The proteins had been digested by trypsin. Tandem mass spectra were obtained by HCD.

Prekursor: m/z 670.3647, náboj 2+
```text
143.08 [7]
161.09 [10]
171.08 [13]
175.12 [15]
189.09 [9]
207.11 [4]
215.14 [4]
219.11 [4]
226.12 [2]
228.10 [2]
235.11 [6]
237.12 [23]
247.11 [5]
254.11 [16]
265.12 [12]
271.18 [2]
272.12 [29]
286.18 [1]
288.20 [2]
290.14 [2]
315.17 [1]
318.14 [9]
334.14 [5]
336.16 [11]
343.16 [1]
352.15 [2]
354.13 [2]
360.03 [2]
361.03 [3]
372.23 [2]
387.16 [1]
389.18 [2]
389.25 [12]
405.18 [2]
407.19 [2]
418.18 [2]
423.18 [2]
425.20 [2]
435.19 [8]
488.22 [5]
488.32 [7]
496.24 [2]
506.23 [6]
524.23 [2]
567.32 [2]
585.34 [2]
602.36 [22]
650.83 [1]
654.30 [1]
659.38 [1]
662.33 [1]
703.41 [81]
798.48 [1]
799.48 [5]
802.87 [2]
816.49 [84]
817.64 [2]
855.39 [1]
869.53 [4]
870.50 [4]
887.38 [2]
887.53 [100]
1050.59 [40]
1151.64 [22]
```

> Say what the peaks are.
175.12 is y1 +R | 288.20 is y2 +L | 389.25 is y3 +T | 488.32 is y4 +V | 602.36 is y5 +N | 703.41 is y6 +T | 816.49 is y7 +L | 887.53 is y8 +A | 1050.59 is y9 +Y | 1151.64 is y10 +T | 189.09 is b2 +TS | 290.14 is b3 +T | 524.23 is b5 +YA | 271.18 is y2-NH3 | 372.23 is y3-NH3 | 585.34 is y5-NH3 | 869.53 is y8-H2O | 870.50 is y8-NH3 | 567.32 is y10-H2O 2+ | 171.08 is b2-H2O | 272.12 is b3-H2O | 435.19 is b4-H2O | 506.23 is b5-H2O | 161.09 is a2 | 496.24 is a5 | 207.11 is internal-YA-CO | 215.14 is internal-LT | 235.11 is internal-YA | 237.12 is internal-TY-CO | 247.11 is internal-TY-H2O | 265.12 is internal-TY | 286.18 is internal-ALT | 315.17 is internal-TNV | 318.14 is internal-TYA-H2O | 334.14 is internal-STY-H2O | 336.16 is internal-TYA | 352.15 is internal-STY

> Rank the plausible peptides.
TSTYALTNVTLR
Estimated probability: 0.99

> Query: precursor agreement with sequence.
A theoretical m/z of 670.3644 puts the error at +0.4 ppm.

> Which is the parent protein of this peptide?
Alanine dehydrogenase (B9G79_06870, A0A1Z3N754, Bdellovibrio bacteriovorus), residues 308 to 319.